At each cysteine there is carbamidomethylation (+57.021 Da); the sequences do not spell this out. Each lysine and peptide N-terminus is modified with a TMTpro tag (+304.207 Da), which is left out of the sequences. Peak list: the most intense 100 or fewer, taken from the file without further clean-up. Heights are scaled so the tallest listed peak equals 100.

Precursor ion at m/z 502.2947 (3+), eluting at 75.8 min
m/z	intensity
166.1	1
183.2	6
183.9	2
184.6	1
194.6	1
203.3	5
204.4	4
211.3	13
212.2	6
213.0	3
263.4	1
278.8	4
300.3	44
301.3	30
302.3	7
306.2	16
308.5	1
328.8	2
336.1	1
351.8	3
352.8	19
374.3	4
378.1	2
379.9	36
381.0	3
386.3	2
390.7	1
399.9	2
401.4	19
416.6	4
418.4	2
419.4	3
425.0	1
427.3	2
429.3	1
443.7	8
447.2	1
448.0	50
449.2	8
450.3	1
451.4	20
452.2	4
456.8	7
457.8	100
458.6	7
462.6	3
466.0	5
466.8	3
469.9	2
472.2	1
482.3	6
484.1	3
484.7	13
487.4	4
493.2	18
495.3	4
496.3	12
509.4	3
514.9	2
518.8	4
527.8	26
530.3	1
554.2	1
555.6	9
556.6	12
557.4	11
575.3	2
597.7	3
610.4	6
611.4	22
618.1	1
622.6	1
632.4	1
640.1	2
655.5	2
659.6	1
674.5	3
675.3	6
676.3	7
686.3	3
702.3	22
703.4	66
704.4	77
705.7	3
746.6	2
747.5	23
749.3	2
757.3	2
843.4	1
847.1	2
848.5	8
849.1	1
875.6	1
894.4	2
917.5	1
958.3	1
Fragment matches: 451.4 is y1+ +K, 611.4 is y2+ +C, 306.2 is y2++, 379.9 is y3++ +F, 418.4 is b1+ +I, 747.5 is b4+ +TVE, 374.3 is b4++, 448.0 is b5++ +F, 527.8 is b6++ +C, 484.7 is y5-H2O++, 452.2 is y1+ M+1
Suggested sequence: ITVEFCK [90%]
Chemical formula: C56[13C]14H115N11[15N]4O18S
Calculated monoisotopic mass: 1503.8616 Da
Precursor mass error: +0.4 ppm
Bond coverage: 4 of 6
Protein: Probable RNA-binding protein 19 (RBM19, Q9Y4C8)
Protein positions: 72-78
Measured neutral mass: 1503.862 Da

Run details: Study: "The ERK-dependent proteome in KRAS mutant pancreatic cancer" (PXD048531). Species: Homo sapiens. Experimental condition: material: cultured cells; health: pancreatic ductal adenocarcinoma (KRAS mutant); extract: total peptides (global proteome); multiplexed conditions: SCH772984 1 uM vs vehicle (DMSO), 1 h and 24 h; fraction: 16. Proteins were digested with trypsin. The fragmentation method was CID, and the measurements were made on Orbitrap Fusion Lumos. Expect fragment mass errors of up to 0.5 m/z.